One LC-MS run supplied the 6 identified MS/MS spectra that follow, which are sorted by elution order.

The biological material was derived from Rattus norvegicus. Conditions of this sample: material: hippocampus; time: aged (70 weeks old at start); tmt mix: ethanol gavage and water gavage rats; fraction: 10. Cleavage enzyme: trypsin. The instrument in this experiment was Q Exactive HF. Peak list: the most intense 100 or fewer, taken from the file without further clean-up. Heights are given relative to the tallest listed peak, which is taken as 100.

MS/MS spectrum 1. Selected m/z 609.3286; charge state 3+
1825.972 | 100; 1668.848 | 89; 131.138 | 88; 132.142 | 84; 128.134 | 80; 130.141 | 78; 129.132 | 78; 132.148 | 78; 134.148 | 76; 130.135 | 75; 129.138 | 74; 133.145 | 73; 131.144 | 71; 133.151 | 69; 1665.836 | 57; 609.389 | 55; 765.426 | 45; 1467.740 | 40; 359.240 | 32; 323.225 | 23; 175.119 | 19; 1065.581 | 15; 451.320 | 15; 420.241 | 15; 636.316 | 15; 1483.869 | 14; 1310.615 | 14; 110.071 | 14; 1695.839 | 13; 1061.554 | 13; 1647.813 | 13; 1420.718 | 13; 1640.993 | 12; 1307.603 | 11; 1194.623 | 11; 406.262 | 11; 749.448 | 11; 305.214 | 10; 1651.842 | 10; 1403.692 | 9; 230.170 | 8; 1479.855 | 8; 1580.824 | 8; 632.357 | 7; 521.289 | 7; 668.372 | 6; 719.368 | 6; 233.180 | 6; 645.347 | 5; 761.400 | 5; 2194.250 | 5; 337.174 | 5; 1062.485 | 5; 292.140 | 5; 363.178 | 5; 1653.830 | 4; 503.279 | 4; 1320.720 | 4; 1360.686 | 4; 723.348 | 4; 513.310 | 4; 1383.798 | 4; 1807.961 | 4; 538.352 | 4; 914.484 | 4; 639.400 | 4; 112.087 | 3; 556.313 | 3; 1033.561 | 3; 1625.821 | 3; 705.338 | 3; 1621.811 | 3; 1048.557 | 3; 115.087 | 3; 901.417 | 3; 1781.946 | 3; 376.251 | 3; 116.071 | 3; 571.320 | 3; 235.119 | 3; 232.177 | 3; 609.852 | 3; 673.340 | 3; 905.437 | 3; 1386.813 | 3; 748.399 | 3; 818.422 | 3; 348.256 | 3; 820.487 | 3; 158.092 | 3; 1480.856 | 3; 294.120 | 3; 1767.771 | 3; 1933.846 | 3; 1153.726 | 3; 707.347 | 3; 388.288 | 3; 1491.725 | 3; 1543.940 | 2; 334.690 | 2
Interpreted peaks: 112.087 [imm. R-NH3] | 128.134 [reporter] | 129.132 [reporter] | 129.138 [reporter] | 130.135 [reporter] | 130.141 [reporter] | 131.138 [reporter] | 131.144 [reporter] | 132.142 [reporter] | 132.148 [reporter] | 133.145 [reporter] | 133.151 [reporter] | 134.148 [reporter] | 158.092 [y1-NH3+] | 175.119 [y1+] | 305.214 [cleaved tag] | 334.690 [y6++] | 359.240 [y3+] | 406.262 [b1+] | 571.320 [y5+] | 632.357 [b3+] | 668.372 [y6+] | 748.399 [y7-NH3+] | 761.400 [b4+] | 765.426 [y7+] | 818.422 [b5+] | 1033.561 [a7+] | 1048.557 [y10-NH3+] | 1061.554 [b7+] | 1065.581 [y10+] | 1194.623 [y11+] | 1403.692 [y13-NH3+] | 1420.718 [y13+] | 1467.740 [b11+] | 1580.824 [b12+] | 1825.972 [parent+]
Rank 1: [TMTpro]-TPEEGSRPPPDLAR
Assignment confidence: 0.99
Modified residues: a TMTpro tag on the N-terminus
Stretches of unproven order: P2-E3, S6-R7, P10-D11

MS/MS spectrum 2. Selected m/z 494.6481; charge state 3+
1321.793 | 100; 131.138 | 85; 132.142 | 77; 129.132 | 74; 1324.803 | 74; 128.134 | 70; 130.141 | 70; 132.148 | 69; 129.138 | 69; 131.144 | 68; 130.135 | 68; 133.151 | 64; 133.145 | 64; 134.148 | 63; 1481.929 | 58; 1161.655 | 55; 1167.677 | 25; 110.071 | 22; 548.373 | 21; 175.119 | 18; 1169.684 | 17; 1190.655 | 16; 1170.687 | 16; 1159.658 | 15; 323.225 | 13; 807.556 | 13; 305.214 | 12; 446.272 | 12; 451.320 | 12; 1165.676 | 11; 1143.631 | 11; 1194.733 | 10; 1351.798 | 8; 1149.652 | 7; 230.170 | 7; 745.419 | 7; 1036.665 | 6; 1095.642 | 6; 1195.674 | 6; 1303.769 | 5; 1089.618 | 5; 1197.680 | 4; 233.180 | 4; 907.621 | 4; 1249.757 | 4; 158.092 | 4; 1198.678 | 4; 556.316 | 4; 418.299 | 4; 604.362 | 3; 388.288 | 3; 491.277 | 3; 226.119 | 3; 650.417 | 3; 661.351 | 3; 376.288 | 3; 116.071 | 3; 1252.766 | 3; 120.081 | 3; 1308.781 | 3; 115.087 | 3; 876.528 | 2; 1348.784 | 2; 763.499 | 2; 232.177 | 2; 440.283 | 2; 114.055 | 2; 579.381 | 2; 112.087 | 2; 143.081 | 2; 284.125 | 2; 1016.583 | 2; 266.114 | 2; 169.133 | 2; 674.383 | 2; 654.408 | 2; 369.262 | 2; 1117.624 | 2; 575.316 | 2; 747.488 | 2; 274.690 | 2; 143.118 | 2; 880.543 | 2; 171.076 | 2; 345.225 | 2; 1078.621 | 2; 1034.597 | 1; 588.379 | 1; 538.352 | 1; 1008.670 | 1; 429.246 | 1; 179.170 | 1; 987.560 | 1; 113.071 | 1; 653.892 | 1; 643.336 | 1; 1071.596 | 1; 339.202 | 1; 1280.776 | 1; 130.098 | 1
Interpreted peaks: 112.087 [imm. R-NH3] | 128.134 [reporter] | 129.132 [reporter] | 129.138 [reporter] | 130.135 [reporter] | 130.141 [reporter] | 131.138 [reporter] | 131.144 [reporter] | 132.142 [reporter] | 132.148 [reporter] | 133.145 [reporter] | 133.151 [reporter] | 134.148 [reporter] | 158.092 [y1-NH3+] | 175.119 [y1+] | 305.214 [cleaved tag] | 345.225 [y3+] | 369.262 [b1++] | 429.246 [y4-NH3+] | 446.272 [y4+] | 575.316 [y5+] | 654.408 [b7++] | 674.383 [y6+] | 745.419 [y7+] | 907.621 [b3+] | 1008.670 [a4+] | 1036.665 [b4+] | 1194.733 [b6+] | 1481.929 [parent+]
Rank 1: [TMTpro]-K[TMTpro]AVETGLR
Assignment confidence: 0.90
Modified residues: a TMTpro tag on the N-terminus and a TMTpro tag on K1
Stretches of unproven order: none

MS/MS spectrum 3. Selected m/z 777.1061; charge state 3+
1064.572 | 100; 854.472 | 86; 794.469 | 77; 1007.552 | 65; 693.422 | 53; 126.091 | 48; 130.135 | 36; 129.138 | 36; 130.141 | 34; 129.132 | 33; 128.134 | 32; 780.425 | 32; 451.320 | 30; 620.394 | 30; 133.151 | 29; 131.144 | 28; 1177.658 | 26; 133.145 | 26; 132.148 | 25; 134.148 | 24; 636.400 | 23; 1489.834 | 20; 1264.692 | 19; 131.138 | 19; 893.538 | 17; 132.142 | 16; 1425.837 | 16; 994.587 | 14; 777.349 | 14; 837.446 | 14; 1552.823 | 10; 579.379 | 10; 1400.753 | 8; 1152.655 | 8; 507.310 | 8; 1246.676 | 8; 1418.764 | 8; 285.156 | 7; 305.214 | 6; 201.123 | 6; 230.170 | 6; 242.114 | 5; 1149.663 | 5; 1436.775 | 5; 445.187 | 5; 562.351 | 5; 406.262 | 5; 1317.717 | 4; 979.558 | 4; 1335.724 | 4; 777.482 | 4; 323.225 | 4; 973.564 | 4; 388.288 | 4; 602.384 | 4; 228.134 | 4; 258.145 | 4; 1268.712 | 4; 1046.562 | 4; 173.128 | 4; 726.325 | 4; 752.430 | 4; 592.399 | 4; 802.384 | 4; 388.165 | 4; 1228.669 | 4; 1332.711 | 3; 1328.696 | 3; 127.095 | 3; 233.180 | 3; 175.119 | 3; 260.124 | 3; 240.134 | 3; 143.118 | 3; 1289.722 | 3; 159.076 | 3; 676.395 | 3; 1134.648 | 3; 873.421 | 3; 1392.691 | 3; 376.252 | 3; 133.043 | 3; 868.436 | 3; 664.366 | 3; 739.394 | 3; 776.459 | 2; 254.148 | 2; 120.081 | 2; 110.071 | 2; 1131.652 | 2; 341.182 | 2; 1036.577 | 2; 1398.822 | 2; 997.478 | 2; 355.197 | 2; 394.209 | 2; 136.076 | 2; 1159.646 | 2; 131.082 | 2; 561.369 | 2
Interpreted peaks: 128.134 [reporter] | 129.132 [reporter] | 129.138 [reporter] | 130.135 [reporter] | 130.141 [reporter] | 131.082 [internal SA-CO] | 131.138 [reporter] | 131.144 [reporter] | 132.142 [reporter] | 132.148 [reporter] | 133.043 [imm. C(cam)] | 133.145 [reporter] | 133.151 [reporter] | 134.148 [reporter] | 159.076 [internal SA] | 173.128 [internal LS-CO] | 201.123 [internal LS] | 240.134 [internal GLS-H2O] | 242.114 [internal SAT-H2O] | 258.145 [internal GLS] | 260.124 [internal SAT] | 305.214 [cleaved tag] | 451.320 [y1+] | 561.369 [y2-H2O+] | 562.351 [y2-NH3+] | 579.379 [y2+] | 636.400 [y3+] | 676.395 [y4-NH3+] | 693.422 [y4+] | 794.469 [y5+] | 893.538 [y6+] | 979.558 [a6+] | 994.587 [y7+] | 1007.552 [b6+] | 1036.577 [a7+] | 1046.562 [b7-H2O+] | 1064.572 [b7+] | 1134.648 [y9-H2O+] | 1149.663 [a8+] | 1152.655 [y9+] | 1159.646 [b8-H2O+] | 1177.658 [b8+] | 1246.676 [b9-H2O+] | 1264.692 [b9+] | 1317.717 [b10-H2O+] | 1335.724 [b10+] | 1418.764 [b11-H2O+] | 1436.775 [b11+]
Rank 1: [Acetyl]-TTIC[Carbamidomethyl]GK[TMTpro]GLSATVTGGQK[TMTpro]
Assignment confidence: 0.99
Modified residues: acetylation on the N-terminus, carbamidomethylation on C4, a TMTpro tag on K6 and a TMTpro tag on K17
Stretches of unproven order: T1-K6

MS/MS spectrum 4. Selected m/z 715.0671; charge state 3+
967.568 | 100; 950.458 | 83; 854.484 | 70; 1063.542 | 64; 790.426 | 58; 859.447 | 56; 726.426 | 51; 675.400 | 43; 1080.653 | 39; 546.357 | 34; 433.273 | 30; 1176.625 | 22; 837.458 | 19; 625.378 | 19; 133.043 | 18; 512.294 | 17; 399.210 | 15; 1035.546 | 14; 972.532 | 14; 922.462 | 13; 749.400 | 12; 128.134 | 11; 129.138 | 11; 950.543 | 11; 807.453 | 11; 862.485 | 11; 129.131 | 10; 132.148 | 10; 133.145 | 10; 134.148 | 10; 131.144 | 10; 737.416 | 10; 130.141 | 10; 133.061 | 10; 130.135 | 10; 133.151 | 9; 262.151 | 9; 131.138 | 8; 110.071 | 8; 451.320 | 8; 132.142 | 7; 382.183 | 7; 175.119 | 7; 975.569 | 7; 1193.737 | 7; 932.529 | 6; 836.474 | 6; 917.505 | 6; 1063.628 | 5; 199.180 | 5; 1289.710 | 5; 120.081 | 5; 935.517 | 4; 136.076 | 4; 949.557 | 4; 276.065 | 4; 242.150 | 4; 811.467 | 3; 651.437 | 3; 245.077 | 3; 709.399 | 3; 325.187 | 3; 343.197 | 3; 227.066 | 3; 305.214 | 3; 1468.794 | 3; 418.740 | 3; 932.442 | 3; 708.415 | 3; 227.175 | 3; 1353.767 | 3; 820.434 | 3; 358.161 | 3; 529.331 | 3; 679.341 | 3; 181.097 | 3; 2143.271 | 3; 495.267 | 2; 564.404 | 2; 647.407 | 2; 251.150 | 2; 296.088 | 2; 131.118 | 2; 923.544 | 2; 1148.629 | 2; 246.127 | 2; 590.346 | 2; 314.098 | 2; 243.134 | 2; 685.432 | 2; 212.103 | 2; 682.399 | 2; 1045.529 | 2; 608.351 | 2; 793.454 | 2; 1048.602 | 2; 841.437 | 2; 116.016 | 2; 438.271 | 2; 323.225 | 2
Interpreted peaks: 110.071 [imm. H] | 128.134 [reporter] | 129.131 [reporter] | 129.138 [reporter] | 130.135 [reporter] | 130.141 [reporter] | 131.138 [reporter] | 131.144 [reporter] | 132.142 [reporter] | 132.148 [reporter] | 133.043 [imm. C(cam)] | 133.145 [reporter] | 133.151 [reporter] | 134.148 [reporter] | 175.119 [y1+] | 199.180 [internal LI-CO] | 227.066 [internal ED-H2O] | 227.175 [internal LI] | 242.150 [internal LQ] | 243.134 [internal LE] | 245.077 [internal ED] | 251.150 [internal LH] | 262.151 [y2+] | 276.065 [internal DC[Carbamidomethyl]] | 305.214 [cleaved tag] | 325.187 [internal LQT-H2O] | 343.197 [internal LQT] | 358.161 [internal LED] | 382.183 [y3-NH3+] | 399.210 [y3+] | 418.740 [y7-H2O++] | 433.273 [b1+] | 495.267 [y4-NH3+] | 512.294 [y4+] | 529.331 [b2-NH3+] | 546.357 [b2+] | 608.351 [y5-NH3+] | 625.378 [y5+] | 647.407 [a3+] | 675.400 [b3+] | 708.415 [y6-H2O+] | 726.426 [y6+] | 790.426 [b4+] | 836.474 [y7-H2O+] | 837.458 [y7-NH3+] | 854.484 [y7+] | 922.462 [a5+] | 932.442 [b5-H2O+] | 949.557 [y8-H2O+] | 950.458 [b5+] | 950.543 [y8-NH3+] | 967.568 [y8+] | 1035.546 [a6+] | 1045.529 [b6-H2O+] | 1063.542 [b6+] | 1063.628 [y9-NH3+] | 1080.653 [y9+] | 1148.629 [a7+] | 1176.625 [b7+] | 1193.737 [y10+] | 1289.710 [b8+] | 1353.767 [y11+] | 1468.794 [y12+]
Rank 1: [TMTpro]-QLEDC[Carbamidomethyl]LILQTLLHSR
Assignment confidence: 0.99
Modified residues: a TMTpro tag on the N-terminus and carbamidomethylation on C5
Stretches of unproven order: none

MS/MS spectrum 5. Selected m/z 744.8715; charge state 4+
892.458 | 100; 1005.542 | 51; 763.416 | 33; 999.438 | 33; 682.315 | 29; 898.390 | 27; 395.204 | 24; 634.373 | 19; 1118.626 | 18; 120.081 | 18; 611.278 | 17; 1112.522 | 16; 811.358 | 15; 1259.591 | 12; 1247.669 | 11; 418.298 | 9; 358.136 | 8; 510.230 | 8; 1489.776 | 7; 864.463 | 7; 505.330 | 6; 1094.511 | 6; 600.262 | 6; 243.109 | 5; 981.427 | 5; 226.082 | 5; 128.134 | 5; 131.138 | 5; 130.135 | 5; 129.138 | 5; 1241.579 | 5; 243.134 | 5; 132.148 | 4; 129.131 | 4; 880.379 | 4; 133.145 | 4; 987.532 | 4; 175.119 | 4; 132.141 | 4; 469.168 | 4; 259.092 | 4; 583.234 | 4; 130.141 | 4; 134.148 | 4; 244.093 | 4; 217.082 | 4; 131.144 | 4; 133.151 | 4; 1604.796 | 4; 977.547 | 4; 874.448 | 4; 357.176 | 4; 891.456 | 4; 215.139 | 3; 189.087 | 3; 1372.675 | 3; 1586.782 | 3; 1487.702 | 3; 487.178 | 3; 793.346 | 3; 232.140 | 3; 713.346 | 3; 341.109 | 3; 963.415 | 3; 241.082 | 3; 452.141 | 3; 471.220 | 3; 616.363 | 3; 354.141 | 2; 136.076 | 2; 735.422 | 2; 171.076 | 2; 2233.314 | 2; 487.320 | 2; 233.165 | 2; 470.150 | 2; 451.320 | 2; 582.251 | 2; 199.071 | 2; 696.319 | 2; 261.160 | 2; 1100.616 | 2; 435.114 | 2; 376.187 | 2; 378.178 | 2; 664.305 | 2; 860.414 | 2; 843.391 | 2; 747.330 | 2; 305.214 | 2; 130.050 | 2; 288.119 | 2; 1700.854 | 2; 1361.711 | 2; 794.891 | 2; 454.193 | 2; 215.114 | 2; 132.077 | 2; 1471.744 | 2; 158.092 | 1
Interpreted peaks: 120.081 [imm. F] | 128.134 [reporter] | 129.131 [reporter] | 129.138 [reporter] | 130.135 [reporter] | 130.141 [reporter] | 131.138 [reporter] | 131.144 [reporter] | 132.141 [reporter] | 132.148 [reporter] | 133.145 [reporter] | 133.151 [reporter] | 134.148 [reporter] | 136.076 [imm. Y] | 158.092 [y1-NH3+] | 171.076 [internal TS-H2O] | 175.119 [y1+] | 189.087 [internal TS] | 199.071 [internal SE-H2O] | 215.114 [y2-NH3+] | 215.139 [internal LT] | 217.082 [internal SE] | 226.082 [internal EN-H2O] | 232.140 [y2+] | 233.165 [internal LF-CO] | 241.082 [internal EE-H2O] | 243.109 [internal NQ] | 243.134 [internal EI] | 244.093 [internal EN] | 259.092 [internal EE] | 261.160 [internal LF] | 288.119 [internal SEA] | 305.214 [cleaved tag] | 357.176 [internal LEN] | 358.136 [internal NQD] | 376.187 [internal DLF] | 378.178 [y3-NH3+] | 395.204 [y3+] | 418.298 [b1+] | 471.220 [internal NQDL] | 487.178 [internal ENQD] | 487.320 [b2-H2O+] | 505.330 [b2+] | 510.230 [y4+] | 611.278 [y5+] | 616.363 [b3-H2O+] | 634.373 [b3+] | 664.305 [y6-H2O+] | 682.315 [y6+] | 735.422 [a4+] | 763.416 [b4+] | 793.346 [y7-H2O+] | 811.358 [y7+] | 864.463 [a5+] | 874.448 [b5-H2O+] | 880.379 [y8-H2O+] | 892.458 [b5+] | 898.390 [y8+] | 977.547 [a6+] | 981.427 [y9-H2O+] | 987.532 [b6-H2O+] | 999.438 [y9+] | 1005.542 [b6+] | 1094.511 [y10-H2O+] | 1100.616 [b7-H2O+] | 1112.522 [y10+] | 1118.626 [b7+] | 1241.579 [y11-H2O+] | 1247.669 [b8+] | 1259.591 [y11+] | 1361.711 [b9+] | 1372.675 [y12+] | 1487.702 [y13+] | 1489.776 [b10+] | 1586.782 [b11-H2O+] | 1604.796 [b11+] | 1700.854 [b12-NH3+]
Rank 1: [TMTpro]-LSEEEILENQDLFLTSEATDYGR
Assignment confidence: 0.99
Modified residues: a TMTpro tag on the N-terminus
Stretches of unproven order: none

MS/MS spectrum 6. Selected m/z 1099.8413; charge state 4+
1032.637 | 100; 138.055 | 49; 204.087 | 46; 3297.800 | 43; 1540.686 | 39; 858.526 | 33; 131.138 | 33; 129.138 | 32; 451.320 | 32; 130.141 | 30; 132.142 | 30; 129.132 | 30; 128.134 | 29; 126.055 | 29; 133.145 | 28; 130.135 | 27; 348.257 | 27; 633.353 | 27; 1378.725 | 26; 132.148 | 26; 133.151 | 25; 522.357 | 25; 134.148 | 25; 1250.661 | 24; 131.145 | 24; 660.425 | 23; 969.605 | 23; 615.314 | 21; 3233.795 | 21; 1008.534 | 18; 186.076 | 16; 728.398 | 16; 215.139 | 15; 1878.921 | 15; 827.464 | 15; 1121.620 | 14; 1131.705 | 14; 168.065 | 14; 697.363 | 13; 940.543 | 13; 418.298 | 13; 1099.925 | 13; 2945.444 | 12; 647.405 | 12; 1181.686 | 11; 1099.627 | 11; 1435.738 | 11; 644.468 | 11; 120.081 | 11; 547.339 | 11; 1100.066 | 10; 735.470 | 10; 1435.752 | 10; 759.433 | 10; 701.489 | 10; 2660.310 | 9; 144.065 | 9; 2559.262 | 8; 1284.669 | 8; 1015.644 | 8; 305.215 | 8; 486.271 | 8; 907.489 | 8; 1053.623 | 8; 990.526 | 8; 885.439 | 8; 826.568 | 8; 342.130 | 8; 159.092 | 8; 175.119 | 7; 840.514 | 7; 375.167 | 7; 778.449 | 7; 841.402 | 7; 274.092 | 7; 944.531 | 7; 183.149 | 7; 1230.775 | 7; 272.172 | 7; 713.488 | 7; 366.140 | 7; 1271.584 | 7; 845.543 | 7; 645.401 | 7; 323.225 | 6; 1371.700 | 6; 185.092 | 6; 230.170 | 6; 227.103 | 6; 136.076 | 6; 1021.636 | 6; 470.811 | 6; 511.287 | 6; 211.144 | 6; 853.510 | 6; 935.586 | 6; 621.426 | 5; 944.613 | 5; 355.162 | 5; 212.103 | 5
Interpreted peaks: 120.081 [imm. F] | 128.134 [reporter] | 129.132 [reporter] | 129.138 [reporter] | 130.135 [reporter] | 130.141 [reporter] | 131.138 [reporter] | 131.145 [reporter] | 132.142 [reporter] | 132.148 [reporter] | 133.145 [reporter] | 133.151 [reporter] | 134.148 [reporter] | 136.076 [imm. Y] | 305.215 [cleaved tag] | 375.167 [internal PNY] | 451.320 [y1+] | 486.271 [internal PIFQ] | 511.287 [internal PSLNV] | 522.357 [y2+] | 615.314 [internal PIFQE] | 621.426 [y3+] | 647.405 [b3+] | 728.398 [internal PIFQEI] | 735.470 [y4+] | 778.449 [b4+] | 907.489 [b5+] | 935.586 [y6+] | 990.526 [b6-H2O+] | 1008.534 [b6+] | 1032.637 [y7+] | 1121.620 [b7+] | 1131.705 [y8+] | 1230.775 [y9+] | 1250.661 [b8+] | 1378.725 [b9+] | 1435.738 [b10+] | 1878.921 [b14+]
Rank 1: [TMTpro]-QTIMETLEQGPM[Oxidation]QASPNYVPIFQEIVVPSLNVAK[TMTpro]
Assignment confidence: 0.98
Modified residues: a TMTpro tag on the N-terminus, oxidation on M12 and a TMTpro tag on K34
Stretches of unproven order: Q1-I3, P11-A14, S15-I25, S29-L30